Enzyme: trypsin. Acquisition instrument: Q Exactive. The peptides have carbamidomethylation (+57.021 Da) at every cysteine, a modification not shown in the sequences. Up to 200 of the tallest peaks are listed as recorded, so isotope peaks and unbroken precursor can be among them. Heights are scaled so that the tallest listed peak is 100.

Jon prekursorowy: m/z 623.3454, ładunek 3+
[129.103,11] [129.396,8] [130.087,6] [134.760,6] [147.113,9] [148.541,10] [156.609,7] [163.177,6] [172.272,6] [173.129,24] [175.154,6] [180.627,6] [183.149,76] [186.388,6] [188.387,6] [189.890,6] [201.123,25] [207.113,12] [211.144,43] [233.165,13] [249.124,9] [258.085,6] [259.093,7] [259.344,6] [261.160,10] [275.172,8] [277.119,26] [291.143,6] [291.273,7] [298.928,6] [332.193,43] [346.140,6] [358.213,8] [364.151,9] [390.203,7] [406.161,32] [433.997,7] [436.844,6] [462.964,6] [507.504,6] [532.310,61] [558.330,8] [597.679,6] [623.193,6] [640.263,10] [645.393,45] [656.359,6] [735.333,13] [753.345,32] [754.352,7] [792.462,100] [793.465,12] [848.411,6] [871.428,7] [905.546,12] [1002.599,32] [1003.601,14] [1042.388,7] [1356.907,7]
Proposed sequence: ISFEEFLPIFLSIGQK 99%
Modified residues: none | Chemical formula: C91H138N18O24 | Calculated mass: 1867.0131 Da | Bond coverage: 10 of 15 | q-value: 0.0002 | Observed mass: 1867.014 Da | Order taken from the database: I1-S2, F3-F6, S12-I13
Peak assignments: 147.11 -> y1; 275.17 -> y2; 332.19 -> y3; 532.31 -> y5; 645.39 -> y6; 792.46 -> y7; 905.55 -> y8; 1002.60 -> y9; 201.12 -> b2; 753.35 -> b6; 129.10 -> y1-H2O; 130.09 -> y1-NH3; 735.33 -> b6-H2O; 848.41 -> b7-H2O; 173.13 -> a2; 183.15 -> LP-CO internal; 211.14 -> LP internal; 233.17 -> FL-CO internal; 249.12 -> FE-CO internal; 259.09 -> EE internal; 261.16 -> FL internal; 277.12 -> FE internal; 346.14 -> SFE-H2O internal; 358.21 -> FLP internal; 364.15 -> SFE internal; 390.20 -> EFL internal; 406.16 -> FEE internal; 558.33 -> PIFLS internal; 754.35 -> b6 isotope; 793.47 -> y7 isotope; 1003.60 -> y9 isotope